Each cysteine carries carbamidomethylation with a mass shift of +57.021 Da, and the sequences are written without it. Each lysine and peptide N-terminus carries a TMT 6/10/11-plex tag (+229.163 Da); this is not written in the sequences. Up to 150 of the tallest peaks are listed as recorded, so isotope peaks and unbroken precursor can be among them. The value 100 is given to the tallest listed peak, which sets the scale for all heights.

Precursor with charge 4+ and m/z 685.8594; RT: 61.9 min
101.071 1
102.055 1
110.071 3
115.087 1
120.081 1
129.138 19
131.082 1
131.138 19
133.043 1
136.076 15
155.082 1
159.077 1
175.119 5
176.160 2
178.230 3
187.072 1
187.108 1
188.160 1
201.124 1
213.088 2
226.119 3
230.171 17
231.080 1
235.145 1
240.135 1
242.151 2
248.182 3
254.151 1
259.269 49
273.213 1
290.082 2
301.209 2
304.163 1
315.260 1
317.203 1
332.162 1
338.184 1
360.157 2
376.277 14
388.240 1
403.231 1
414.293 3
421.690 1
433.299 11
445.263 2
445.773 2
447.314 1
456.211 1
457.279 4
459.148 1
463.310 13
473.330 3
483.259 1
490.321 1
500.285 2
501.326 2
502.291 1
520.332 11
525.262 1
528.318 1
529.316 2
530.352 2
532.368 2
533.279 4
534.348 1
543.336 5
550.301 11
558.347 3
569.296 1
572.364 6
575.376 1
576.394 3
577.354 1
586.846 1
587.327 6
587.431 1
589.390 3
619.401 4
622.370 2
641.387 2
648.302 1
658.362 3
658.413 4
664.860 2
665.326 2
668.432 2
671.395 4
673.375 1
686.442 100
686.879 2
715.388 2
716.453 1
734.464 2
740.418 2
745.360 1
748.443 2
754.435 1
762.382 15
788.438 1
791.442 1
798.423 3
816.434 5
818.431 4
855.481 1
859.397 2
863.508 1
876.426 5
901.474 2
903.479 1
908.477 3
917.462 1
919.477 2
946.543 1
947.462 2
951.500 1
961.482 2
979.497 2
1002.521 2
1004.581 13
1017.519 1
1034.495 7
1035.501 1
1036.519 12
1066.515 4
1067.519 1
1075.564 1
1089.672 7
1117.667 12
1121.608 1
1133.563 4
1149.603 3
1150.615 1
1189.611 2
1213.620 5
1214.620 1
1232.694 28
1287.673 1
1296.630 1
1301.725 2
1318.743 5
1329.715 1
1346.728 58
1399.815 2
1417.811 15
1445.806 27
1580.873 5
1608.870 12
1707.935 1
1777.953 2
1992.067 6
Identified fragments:
  376.277 y1 +K
  463.310 y2 +S
  576.394 y3 +I
  734.464 y5 +GT
  863.508 y6 +E
  301.209 b1 +A
  414.293 b2 +I
  543.336 b3 +E
  671.395 b4 +Q
  818.431 b5 +M[Oxidation]
  919.477 b6 +T
  1066.515 b7 +M[Oxidation]
  716.453 y5-H2O
  946.543 y7-H2O
  754.435 b5-CH4SO
  855.481 b6-CH4SO
  901.474 b6-H2O
  1002.521 b7-CH4SO
  273.213 a1
  101.071 imm. Q
  102.055 imm. E
  230.171 intact tag
  129.138 reporter ion
  131.138 reporter ion
  1067.519 b7 M+1
Putative peptide: AIEQM[Oxidation]TM[Oxidation]PQLGESVTEGTISK, 90%
Modifications: oxidation on M5 and oxidation on M7 | Molecular formula: C110[13C]8H200N26[15N]2O41S2 | Calculated monoisotopic mass: 2739.4076 Da | Precursor mass error: +0.3 ppm | Bond coverage: 12 of 20

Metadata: The sample under study is from Bacillus subtilis PY79. Conditions of this sample: strain: PY79; material: mature spores; extract: high pH reversed-phase peptide fraction; fraction: 3. Proteolytic enzyme: trypsin. Acquisition was done on Orbitrap Fusion.